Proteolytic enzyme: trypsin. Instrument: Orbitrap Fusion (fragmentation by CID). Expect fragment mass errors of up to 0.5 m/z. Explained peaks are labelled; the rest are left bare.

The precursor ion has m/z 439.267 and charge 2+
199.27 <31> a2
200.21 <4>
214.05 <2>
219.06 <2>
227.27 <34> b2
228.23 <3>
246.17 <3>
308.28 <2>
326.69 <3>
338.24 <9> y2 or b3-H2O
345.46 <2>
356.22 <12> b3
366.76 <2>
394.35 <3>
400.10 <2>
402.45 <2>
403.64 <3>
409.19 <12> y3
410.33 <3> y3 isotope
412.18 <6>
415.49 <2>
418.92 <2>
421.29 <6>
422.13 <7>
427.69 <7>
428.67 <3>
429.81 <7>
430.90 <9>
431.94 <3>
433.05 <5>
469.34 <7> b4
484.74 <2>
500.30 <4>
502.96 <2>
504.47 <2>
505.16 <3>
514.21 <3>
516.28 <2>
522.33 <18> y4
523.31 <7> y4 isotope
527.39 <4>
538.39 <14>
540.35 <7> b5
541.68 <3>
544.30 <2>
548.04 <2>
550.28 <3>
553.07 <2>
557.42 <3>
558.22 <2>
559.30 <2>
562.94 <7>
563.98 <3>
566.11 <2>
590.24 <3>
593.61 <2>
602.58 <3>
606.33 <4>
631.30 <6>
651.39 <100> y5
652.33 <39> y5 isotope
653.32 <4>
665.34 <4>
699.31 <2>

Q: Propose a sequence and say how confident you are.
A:
  LIELAYR - 0.90